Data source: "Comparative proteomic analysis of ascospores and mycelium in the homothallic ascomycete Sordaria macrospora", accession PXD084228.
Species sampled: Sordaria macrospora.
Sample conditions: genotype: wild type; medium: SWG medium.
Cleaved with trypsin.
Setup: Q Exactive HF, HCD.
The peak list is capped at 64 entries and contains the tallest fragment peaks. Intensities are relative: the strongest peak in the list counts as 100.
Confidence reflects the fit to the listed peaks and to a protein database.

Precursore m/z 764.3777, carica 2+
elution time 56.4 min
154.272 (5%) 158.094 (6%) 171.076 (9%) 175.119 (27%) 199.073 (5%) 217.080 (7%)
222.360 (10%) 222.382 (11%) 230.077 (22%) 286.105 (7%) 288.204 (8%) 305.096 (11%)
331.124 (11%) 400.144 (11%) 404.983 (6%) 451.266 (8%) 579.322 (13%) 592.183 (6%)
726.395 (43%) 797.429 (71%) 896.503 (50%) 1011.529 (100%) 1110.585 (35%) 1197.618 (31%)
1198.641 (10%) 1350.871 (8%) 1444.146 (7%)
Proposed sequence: GGDTSVDVAFQYLR
ID confidence: 0.99
Other candidates: none
PTMs: none
Molecular formula: C67H102N18O23
Calculated mass: 1526.7365 Da
Bond coverage: 11 of 13
Protein: Tryptophan--tRNA ligase, cytoplasmic (SMACR_06611, A0A8S8ZID7)
Species: Sordaria macrospora
Order not fixed by the main ion series: G1-D3
Peak identities:
175.119,y1+
288.204,y2+
451.266,y3+
579.322,y4+
726.395,y5+
797.429,y6+
896.503,y7+
1011.529,y8+
1110.585,y9+
1197.618,y10+
230.077,b3+
331.124,b4+
158.094,y1-NH3+
400.144,b5-H2O+
199.073,int DT-H2O
217.080,int DT